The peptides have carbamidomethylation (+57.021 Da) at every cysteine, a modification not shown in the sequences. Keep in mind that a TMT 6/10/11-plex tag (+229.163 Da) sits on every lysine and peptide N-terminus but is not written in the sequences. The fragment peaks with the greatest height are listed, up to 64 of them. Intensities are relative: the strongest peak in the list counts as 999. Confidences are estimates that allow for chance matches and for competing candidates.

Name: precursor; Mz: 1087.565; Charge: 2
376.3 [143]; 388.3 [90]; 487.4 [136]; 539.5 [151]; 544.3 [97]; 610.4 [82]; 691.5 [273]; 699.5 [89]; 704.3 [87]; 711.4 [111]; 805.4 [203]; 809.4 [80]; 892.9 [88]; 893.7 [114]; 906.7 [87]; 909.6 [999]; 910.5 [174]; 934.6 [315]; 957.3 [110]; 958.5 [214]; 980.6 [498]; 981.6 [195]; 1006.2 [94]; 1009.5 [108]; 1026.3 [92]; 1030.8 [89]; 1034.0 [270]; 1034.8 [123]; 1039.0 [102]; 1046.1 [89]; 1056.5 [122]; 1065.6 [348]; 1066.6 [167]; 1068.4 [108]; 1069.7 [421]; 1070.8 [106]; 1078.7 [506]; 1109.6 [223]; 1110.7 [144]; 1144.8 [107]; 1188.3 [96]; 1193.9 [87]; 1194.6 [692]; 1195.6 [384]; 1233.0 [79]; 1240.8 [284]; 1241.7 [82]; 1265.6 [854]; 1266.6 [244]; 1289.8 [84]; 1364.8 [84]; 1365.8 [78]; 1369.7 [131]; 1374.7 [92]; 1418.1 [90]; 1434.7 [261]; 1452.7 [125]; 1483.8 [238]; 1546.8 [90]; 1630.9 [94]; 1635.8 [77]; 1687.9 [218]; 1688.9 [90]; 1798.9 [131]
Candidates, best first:
- SAVGFNEMEAPTTAYK (prob. 99%)
Elemental formula: C91[13C]8H154N20[15N]2O30S | Calculated monoisotopic mass: 2173.1131 Da | Share of listed intensity explained: 69% | Bonds covered: 13 of 15 | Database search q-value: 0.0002 | Species: Homo sapiens
Ion assignments:
376.3,y1
539.5,y2
610.4,y3
711.4,y4
909.6,y6
980.6,y7
1109.6,y8
1240.8,y9
1369.7,y10
1483.8,y11
1630.9,y12
1687.9,y13
388.3,b2
487.4,b3
544.3,b4
691.5,b5
805.4,b6
934.6,b7
1065.6,b8
1194.6,b9
1265.6,b10
1635.8,b14
1798.9,b15
1546.8,b13-H2O
1078.7,parent-H2O^2
910.5,y6 iso1
981.6,y7 iso1
1066.6,b8 iso1
1110.7,y8 iso1
1195.6,b9 iso1
1241.7,y9 iso1
1266.6,b10 iso1
1688.9,y13 iso1

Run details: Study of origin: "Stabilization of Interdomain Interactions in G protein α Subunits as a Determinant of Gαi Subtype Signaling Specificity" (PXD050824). Sample from Homo sapiens. Protease used: trypsin. The spectra come from Orbitrap Fusion, and fragmentation was by CID. Fragment m/z values are accurate only to about 0.5.